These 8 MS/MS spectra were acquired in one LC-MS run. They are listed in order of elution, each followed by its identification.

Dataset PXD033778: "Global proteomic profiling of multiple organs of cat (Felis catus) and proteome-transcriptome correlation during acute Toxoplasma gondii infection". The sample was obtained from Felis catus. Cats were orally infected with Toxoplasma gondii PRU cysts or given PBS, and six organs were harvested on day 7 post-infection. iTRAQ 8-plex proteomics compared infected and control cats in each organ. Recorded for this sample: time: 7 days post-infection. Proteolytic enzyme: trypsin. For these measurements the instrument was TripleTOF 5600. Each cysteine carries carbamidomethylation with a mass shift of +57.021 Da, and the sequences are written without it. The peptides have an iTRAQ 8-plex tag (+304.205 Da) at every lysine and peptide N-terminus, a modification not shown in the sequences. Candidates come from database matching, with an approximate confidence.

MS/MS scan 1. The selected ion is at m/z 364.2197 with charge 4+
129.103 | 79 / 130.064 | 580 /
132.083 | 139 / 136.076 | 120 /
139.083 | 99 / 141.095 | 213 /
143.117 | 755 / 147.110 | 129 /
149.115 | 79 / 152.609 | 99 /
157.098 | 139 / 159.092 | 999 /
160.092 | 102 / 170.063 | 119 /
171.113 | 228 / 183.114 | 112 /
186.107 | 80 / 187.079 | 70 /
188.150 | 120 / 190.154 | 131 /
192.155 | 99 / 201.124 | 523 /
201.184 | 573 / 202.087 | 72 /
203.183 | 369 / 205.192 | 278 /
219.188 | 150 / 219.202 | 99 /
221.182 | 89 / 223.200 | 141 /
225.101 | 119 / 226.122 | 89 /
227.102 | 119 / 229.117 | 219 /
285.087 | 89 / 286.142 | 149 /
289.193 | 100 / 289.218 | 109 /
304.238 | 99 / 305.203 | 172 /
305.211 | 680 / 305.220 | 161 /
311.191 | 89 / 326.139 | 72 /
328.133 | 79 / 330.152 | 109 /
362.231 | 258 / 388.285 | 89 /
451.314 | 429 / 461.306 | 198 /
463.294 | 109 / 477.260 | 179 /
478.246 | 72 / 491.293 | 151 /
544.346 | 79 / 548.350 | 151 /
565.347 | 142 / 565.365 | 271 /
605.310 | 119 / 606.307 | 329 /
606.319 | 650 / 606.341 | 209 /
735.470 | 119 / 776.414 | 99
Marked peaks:
ion	m/z
imm. W	159.092
intact tag	305.211
b2	606.319
y1	451.314
y2	565.365
b1	491.293
int. DLG	286.142
y4	735.470
a1	463.294
b4	776.414
First choice: WDLGLNK
Posterior probability: 99%

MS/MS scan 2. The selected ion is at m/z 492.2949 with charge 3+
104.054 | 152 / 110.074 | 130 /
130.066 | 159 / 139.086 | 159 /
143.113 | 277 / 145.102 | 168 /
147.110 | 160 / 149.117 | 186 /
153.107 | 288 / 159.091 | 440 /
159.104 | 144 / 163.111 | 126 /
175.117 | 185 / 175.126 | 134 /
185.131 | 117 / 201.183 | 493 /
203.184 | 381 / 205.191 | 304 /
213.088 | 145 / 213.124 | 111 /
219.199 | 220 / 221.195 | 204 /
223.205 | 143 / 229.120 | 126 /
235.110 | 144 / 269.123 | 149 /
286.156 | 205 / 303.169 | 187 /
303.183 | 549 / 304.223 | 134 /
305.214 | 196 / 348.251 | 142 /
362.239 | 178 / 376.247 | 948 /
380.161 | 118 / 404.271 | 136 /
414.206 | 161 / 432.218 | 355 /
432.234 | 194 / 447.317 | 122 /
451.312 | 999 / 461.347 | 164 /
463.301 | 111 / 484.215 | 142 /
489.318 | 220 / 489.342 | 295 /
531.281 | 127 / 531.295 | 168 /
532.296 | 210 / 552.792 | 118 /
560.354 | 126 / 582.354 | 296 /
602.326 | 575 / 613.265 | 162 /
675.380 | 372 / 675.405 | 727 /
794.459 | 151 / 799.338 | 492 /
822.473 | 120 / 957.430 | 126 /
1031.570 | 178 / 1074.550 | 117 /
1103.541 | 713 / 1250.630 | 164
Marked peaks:
ion	m/z
y1	451.312
b1	376.247
b4	675.405
y2	582.354
b2	489.342
intact tag	305.214
a2	461.347
imm. M	104.054
a1	348.251
b5	822.473
First choice: ALADFAMK
Posterior probability: 90%

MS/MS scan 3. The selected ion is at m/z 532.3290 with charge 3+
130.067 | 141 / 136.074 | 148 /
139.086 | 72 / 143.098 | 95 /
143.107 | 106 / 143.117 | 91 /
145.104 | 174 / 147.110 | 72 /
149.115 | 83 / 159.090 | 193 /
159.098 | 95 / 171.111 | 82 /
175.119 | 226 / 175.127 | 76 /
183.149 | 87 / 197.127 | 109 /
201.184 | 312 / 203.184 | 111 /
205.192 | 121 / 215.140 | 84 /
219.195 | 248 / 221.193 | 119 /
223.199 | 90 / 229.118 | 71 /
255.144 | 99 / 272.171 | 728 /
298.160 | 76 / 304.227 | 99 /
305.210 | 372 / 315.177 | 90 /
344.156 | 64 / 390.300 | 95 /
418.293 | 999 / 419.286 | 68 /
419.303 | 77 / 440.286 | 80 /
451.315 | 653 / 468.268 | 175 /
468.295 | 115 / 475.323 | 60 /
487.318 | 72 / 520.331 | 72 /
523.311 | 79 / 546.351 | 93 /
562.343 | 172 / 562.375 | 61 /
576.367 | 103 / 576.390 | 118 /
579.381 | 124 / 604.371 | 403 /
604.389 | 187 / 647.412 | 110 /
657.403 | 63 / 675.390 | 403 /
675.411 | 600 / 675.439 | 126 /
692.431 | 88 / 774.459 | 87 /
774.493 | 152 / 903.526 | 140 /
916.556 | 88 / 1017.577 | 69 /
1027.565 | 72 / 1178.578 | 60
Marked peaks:
ion	m/z
b1	418.293
y1	451.315
b3	675.411
b2	604.371
intact tag	305.210
imm. W	159.090
y2-NH3	562.343
b4	774.493
b5	903.526
y3-NH3	675.439
y2	579.381
a2	576.390
a3	647.412
a1	390.300
b3-H2O	657.403
First choice: LWAVELQK
Posterior probability: 99%

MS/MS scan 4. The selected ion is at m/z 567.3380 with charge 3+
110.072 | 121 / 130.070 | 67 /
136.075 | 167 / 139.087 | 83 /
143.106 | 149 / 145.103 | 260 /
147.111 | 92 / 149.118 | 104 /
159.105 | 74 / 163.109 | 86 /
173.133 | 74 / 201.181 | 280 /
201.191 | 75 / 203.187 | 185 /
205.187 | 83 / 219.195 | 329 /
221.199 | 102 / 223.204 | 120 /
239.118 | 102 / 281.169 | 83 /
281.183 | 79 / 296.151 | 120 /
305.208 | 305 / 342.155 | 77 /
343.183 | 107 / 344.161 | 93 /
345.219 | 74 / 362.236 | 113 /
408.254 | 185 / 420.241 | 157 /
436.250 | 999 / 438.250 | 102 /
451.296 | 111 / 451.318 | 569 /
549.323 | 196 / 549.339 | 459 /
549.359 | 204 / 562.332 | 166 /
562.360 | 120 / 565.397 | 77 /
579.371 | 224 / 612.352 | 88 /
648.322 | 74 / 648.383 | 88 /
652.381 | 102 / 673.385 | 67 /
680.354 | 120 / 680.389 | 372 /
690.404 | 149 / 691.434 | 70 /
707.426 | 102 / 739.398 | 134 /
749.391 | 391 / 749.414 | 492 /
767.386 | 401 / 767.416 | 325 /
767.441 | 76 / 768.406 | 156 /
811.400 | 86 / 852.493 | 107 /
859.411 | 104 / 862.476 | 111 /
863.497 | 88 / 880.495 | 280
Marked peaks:
ion	m/z
b1	436.250
y1	451.318
b2	549.339
b4-H2O	749.391
b3	680.389
b4	767.416
b5	880.495
y2	579.371
a1	408.254
y3-NH3	690.404
y2-NH3	562.360
b5-H2O	862.476
y3	707.426
a3	652.381
First choice: MIMSIIQQK
Posterior probability: 99%

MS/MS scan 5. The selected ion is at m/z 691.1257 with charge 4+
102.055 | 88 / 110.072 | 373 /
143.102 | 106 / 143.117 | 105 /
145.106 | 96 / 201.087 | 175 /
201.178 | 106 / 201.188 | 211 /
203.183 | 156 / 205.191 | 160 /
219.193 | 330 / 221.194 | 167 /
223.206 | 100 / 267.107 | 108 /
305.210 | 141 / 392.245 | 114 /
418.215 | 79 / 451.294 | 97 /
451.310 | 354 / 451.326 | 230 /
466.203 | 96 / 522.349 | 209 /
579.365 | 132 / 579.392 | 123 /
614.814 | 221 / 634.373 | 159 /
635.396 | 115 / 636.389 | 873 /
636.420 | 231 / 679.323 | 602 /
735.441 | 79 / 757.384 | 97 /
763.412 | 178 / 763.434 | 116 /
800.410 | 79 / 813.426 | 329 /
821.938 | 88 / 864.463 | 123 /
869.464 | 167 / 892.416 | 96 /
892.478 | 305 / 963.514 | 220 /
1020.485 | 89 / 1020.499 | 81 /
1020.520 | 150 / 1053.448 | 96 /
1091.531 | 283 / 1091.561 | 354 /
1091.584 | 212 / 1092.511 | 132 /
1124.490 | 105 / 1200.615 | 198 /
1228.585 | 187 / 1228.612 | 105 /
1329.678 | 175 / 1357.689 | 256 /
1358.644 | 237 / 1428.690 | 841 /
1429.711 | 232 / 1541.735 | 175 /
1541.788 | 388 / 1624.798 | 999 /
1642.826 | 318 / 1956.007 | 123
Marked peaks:
ion	m/z
b13-H2O	1624.798
y4	636.389
b11	1428.690
b10 2+	679.323
b12	1541.788
imm. H	110.072
b8	1091.561
b13	1642.826
y1	451.326
b9 2+	614.814
y2	522.349
a9	1200.615
b4	763.412
int. EA	201.087
b14-H2O 2+	869.464
b3	634.373
b7	1020.520
b16	1956.007
b1	392.245
int. HE	267.107
b9	1228.612
imm. E	102.055
First choice: SLEEEAGAHEALTLAEAVGGAK
Posterior probability: 99%

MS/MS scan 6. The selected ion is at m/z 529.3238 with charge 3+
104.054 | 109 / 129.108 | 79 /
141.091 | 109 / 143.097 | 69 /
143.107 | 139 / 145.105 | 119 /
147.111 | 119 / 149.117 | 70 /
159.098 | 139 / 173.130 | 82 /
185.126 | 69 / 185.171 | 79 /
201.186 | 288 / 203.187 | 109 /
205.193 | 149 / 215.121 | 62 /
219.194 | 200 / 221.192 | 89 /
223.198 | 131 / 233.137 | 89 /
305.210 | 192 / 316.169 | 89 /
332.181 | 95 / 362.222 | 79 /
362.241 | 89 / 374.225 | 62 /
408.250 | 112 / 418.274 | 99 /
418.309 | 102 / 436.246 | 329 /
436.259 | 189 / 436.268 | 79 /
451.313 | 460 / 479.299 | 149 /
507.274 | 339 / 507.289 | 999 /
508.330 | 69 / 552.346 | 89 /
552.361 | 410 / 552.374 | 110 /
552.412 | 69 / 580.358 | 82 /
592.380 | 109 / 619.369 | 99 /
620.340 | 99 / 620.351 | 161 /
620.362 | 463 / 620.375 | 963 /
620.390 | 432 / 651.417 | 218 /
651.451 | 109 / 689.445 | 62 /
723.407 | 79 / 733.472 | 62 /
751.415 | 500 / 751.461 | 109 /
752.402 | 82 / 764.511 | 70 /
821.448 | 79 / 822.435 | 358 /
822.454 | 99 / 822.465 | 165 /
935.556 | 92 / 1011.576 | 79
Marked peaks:
ion	m/z
b2	507.289
b3	620.375
b4	751.415
y1	451.313
y2	552.361
intact tag	305.210
b1	436.259
a2	479.299
imm. M	104.054
a3	592.380
y5 2+	418.274
b5	822.454
int. AIM	316.169
y4	764.511
First choice: MAIMALVTK
Posterior probability: 99%

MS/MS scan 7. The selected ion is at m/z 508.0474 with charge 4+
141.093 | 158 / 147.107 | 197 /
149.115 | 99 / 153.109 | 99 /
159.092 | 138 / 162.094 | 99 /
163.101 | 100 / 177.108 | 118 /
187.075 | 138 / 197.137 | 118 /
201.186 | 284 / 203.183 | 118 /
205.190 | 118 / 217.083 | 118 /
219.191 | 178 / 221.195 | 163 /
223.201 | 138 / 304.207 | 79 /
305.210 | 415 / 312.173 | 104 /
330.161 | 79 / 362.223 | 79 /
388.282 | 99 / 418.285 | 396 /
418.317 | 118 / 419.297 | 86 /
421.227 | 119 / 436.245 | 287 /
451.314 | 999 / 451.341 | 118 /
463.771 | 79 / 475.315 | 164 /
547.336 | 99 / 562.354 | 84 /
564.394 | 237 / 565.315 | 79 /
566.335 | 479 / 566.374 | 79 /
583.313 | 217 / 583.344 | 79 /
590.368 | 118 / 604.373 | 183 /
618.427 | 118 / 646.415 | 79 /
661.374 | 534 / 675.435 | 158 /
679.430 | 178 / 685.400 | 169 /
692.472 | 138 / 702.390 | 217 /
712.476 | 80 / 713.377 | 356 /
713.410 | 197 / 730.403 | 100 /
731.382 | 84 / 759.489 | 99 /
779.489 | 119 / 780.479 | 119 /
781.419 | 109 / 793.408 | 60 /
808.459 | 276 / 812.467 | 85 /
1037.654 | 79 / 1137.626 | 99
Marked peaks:
ion	m/z
y1	451.314
b4	661.374
intact tag	305.210
b5	808.459
y2	564.394
y10 2+	713.410
b2	475.315
y3-NH3	675.435
y3	692.472
y4	779.489
b8	1137.626
First choice: IGEGFLTDLSQLK
Posterior probability: 99%

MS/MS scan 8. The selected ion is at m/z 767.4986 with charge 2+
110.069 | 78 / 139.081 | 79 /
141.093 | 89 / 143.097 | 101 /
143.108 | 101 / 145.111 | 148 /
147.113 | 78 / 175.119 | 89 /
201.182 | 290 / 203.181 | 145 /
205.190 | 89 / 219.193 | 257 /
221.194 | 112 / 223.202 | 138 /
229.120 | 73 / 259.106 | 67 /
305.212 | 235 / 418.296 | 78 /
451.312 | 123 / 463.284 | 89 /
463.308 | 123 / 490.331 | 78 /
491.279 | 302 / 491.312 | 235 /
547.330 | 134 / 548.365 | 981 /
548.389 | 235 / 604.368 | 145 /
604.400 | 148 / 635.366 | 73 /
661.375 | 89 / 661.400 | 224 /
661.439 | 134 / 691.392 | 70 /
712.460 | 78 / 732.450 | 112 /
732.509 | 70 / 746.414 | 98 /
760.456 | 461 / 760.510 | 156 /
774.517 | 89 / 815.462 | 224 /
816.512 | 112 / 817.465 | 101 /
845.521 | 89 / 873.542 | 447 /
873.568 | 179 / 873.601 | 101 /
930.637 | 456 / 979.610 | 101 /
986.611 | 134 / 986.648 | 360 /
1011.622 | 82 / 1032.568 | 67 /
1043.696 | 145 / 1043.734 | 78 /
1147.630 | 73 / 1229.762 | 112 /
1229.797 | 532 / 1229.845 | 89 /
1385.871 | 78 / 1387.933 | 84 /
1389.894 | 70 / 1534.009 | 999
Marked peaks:
ion	m/z
y2	548.365
b4	760.456
y6	930.637
b5	873.542
b1	491.279
intact tag	305.212
b3	661.400
b2	604.368
y7	1043.696
y3	661.439
b6	986.611
y1	451.312
y5	873.601
a1	463.284
y4	774.517
First choice: WLGVLLPK
Posterior probability: 99%